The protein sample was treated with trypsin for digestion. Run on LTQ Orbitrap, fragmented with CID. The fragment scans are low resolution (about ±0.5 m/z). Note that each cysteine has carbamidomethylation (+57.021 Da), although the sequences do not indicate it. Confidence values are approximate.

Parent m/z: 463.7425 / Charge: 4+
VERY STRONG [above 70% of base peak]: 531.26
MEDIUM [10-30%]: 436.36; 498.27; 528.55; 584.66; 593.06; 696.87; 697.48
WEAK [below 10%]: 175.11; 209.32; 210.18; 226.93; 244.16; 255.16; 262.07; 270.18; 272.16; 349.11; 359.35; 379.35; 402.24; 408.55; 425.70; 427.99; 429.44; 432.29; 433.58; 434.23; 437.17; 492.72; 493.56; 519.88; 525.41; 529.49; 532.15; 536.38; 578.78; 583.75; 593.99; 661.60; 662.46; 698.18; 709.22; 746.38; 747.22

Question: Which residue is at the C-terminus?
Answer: Arginine, written R.

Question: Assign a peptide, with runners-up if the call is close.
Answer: TCVVAHEALPNRVTER
Confidence: high, 99%

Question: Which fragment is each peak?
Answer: b2 (262.07), y7++ (436.36), y8++ (492.72), y13+++ (498.27), y9++ (528.55), b5 (531.26), b5 iso1 (532.15), y15+++ or y10-NH3++ (584.66), y10++ (593.06), y11++ (661.60), y12++ (696.87), y13++ (746.38)

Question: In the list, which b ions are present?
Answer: b2 and b5.

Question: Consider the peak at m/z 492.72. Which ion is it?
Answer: Assignment for m/z 492.72: y8++, i.e. the last 8 residues (LPNRVTER), charge 2+.

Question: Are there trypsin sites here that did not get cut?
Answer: The chain stayed uncut after R12, which makes 1.